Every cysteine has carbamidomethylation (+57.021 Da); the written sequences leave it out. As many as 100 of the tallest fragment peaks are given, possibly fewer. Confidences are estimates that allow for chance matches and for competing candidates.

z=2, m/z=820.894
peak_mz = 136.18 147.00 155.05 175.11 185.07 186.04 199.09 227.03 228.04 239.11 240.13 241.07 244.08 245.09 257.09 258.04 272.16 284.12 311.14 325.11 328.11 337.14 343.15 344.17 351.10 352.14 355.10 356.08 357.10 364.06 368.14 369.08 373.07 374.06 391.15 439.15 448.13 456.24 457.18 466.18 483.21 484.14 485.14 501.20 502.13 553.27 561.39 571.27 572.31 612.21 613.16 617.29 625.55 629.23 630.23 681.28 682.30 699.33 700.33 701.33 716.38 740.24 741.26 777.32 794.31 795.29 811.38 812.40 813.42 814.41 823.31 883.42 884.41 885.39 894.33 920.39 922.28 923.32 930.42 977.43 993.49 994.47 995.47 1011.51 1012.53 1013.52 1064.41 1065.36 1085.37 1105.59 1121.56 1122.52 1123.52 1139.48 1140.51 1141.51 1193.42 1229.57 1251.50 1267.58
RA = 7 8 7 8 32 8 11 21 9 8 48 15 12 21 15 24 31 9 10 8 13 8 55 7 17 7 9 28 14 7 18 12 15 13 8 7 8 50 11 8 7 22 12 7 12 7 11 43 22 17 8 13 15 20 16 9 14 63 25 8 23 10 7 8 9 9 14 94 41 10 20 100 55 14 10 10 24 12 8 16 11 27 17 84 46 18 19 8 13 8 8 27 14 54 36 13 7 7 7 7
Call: EDEQQQALQDIASR(+10) 99%
Share of listed intensity explained: 61%
Taxon: Homo sapiens
Neutral mass: 1639.773 Da
Residues the ladder does not order: E1-D2
Fragment ions:
185.07 → y1
227.03 → b2-H2O
245.09 → b2
272.16 → y2
325.11 → y3-H2O
343.15 → y3
356.08 → b3-H2O
374.06 → b3
439.15 → y4-NH3
456.24 → y4
457.18 → y4 isotope
484.14 → b4-H2O
502.13 → b4
553.27 → y5-H2O
571.27 → y5
572.31 → y5 isotope
612.21 → b5-H2O
630.23 → b5
681.28 → y6-H2O
682.30 → y6-NH3
699.33 → y6
700.33 → y6 isotope
740.24 → b6-H2O
812.40 → y7
813.42 → y7 isotope
883.42 → y8
884.41 → y8 isotope
993.49 → y9-H2O
994.47 → y9-NH3
995.47 → y9-NH3 isotope
1011.51 → y9
1012.53 → y9 isotope
1121.56 → y10-H2O
1122.52 → y10-NH3
1123.52 → y10-NH3 isotope
1139.48 → y10
1140.51 → y10 isotope
1267.58 → y11

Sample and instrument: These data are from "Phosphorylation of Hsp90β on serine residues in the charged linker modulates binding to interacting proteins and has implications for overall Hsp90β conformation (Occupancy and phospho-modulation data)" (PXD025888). The material is from Homo sapiens. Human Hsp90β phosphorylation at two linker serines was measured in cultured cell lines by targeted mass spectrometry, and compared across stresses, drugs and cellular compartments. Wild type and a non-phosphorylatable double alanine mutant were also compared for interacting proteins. Mass spectrometer: Orbitrap Fusion. Fragment m/z values are accurate only to about 0.5.